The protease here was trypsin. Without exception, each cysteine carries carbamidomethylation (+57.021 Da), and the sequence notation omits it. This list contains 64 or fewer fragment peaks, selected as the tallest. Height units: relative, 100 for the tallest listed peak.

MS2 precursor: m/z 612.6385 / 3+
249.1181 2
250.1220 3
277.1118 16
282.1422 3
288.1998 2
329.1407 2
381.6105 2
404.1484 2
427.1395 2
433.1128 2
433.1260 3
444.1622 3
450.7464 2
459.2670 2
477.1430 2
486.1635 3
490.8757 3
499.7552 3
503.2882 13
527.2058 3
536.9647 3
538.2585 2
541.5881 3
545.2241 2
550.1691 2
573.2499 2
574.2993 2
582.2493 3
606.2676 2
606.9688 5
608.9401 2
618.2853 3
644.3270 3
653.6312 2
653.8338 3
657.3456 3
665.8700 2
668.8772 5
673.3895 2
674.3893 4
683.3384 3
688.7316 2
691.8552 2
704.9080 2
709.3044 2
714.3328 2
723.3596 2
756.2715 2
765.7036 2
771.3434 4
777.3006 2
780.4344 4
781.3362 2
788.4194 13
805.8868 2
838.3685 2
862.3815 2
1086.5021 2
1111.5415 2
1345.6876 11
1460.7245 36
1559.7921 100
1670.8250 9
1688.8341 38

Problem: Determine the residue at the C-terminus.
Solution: Arginine, i.e. R.

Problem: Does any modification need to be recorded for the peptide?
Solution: No, there is none to report.

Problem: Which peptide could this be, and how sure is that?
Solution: FEVDNDSLKDAVQSIR (very high, 99%)

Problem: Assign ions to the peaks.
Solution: [(249.1181, "a2"), (277.1118, "b2"), (288.1998, "y2"), (329.1407, "internal-VDN"), (503.2882, "y4"), (573.2499, "b10-H2O 2+"), (582.2493, "b10 2+"), (606.9688, "precursor-NH3 3+"), (673.3895, "y6"), (788.4194, "y7"), (1345.6876, "y12"), (1460.7245, "y13"), (1559.7921, "y14"), (1670.8250, "y15-H2O"), (1688.8341, "y15")]

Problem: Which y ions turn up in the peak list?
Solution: y2, y4, y6, y7, y12, y13, y14 and y15.